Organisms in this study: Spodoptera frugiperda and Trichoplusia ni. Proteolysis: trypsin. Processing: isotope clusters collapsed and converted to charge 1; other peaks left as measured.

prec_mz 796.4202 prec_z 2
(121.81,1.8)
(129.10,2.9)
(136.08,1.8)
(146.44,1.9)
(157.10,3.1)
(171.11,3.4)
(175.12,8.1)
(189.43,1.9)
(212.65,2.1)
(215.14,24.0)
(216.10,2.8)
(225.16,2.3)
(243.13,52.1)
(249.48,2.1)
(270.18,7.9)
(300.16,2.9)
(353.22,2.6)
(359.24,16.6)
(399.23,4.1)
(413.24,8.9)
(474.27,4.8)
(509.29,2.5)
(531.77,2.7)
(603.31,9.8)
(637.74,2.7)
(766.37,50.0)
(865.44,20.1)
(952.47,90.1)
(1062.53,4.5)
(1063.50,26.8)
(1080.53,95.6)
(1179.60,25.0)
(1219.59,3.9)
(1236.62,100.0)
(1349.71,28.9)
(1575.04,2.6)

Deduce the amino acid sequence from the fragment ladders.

The precursor at m/z 796.4202 with charge 2+ has a neutral mass of 1590.826 Da.

y series from the C-terminal end, starting value H2O + H+ (19.018):
y1 175.12: +156.10 = R
y3 359.24: +184.12 = possibly A + L/I
y4 474.27: +115.03 = D
y5 603.31: +129.04 = E
y6 766.37: +163.06 = Y
y7 865.44: +99.07 = V
y8 952.47: +87.03 = S
y9 1080.53: +128.06 = Q
y10 1179.60: +99.07 = V
y11 1236.62: +57.02 = G
y12 1349.71: +113.09 = L/I
From the last y ion to the whole peptide (MH+): 242.12 = possibly E + L/I, or K + N

b ions: N-terminus first, starting mass one proton (1.007):
b2 243.13: +242.12 = possibly E + L/I, or K + N
b4 413.24: +170.11 = possibly A + V, or G + L/I

Putting the steps together: <242.12>LGVQSVYED<184.12>R. This is not a full sequence. L is written for L/I.

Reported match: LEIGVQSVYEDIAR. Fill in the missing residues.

LE accounts for the 242.12 gap (calc. 242.127).
IA accounts for the 184.12 gap (calc. 184.121).
Total: 1590.825 Da calculated, 1590.826 Da from the precursor.

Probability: 99%
Explained peaks: 175.12 -> y1 | 359.24 -> y3 | 474.27 -> y4 | 603.31 -> y5 | 766.37 -> y6 | 865.44 -> y7 | 952.47 -> y8 | 1080.53 -> y9 | 1179.60 -> y10 | 1236.62 -> y11 | 1349.71 -> y12 | 243.13 -> b2 | 413.24 -> b4 | 1062.53 -> y9-H2O | 1063.50 -> y9-NH3 | 531.77 -> y9-H2O++ | 1219.59 -> y11-NH3 | 215.14 -> a2 | 129.10 -> internal GV-CO | 157.10 -> internal GV | 171.11 -> internal IG | 216.10 -> internal QS | 270.18 -> internal IGV | 300.16 -> internal EIG | 399.23 -> internal EIGV | 136.08 -> immonium Y